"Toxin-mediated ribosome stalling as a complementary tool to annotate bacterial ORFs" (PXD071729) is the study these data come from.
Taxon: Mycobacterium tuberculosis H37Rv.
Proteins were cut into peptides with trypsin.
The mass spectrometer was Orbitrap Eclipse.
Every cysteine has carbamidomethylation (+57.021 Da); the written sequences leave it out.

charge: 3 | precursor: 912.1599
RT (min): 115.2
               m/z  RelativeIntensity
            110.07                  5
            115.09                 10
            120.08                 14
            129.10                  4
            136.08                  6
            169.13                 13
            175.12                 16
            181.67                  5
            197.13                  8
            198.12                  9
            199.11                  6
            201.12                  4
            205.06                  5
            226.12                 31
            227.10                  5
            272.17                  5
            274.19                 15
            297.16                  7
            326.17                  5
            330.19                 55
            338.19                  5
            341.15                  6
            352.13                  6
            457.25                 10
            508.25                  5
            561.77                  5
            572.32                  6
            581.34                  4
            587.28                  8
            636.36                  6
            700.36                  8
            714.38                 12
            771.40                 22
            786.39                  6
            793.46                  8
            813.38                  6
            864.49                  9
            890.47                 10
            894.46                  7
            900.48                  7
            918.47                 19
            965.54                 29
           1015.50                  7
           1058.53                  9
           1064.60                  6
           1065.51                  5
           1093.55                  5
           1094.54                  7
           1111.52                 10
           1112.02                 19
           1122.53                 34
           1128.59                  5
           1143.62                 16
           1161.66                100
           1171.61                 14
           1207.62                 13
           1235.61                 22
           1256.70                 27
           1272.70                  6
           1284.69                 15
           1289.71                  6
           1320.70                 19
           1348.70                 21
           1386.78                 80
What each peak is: 175.12 = y1, 338.19 = y2, 793.46 = y6, 864.49 = y7, 965.54 = y8, 1064.60 = y9, 1161.66 = y10, 581.34 = y10(2+), 1386.78 = y12, 587.28 = b5, 700.36 = b6, 771.40 = b7, 918.47 = b8, 1065.51 = b9, 1122.53 = b10, 561.77 = b10(2+), 1235.61 = b11, 1348.70 = b12, 1272.70 = y11-NH3, 636.36 = y11-H2O(2+), 1058.53 = b10-CH4SO, 1171.61 = b11-CH4SO, 1284.69 = b12-CH4SO, 714.38 = b13-H2O(2+), 890.47 = a8, 1207.62 = a11, 1320.70 = a12, 169.13 = internal-PV-CO, 197.13 = internal-PV, 198.12 = internal-PQ-CO, 201.12 = internal-VT, 205.06 = internal-M[Oxidation]G, 226.12 = internal-PQ, 352.13 = internal-FM[Oxidation]G, 120.08 = immonium F, 136.08 = immonium Y
Likeliest peptide: SRDVELAFM[Oxidation]GLIPQPVTATQLLYR (confidence 99%)
Modified residues: oxidation on M9
Formula: C123H200N32O36S
Cleavages seen: 15 of 23
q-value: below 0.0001
From protein: Probable inactive lipase Rv1592c (Rv1592c, P9WK89)
Location: 56-79
Organism: Mycobacterium tuberculosis
Precursor neutral mass: 2733.458 Da
Residues whose order the peaks leave open: S1-E5, P13-Q14, T19-L22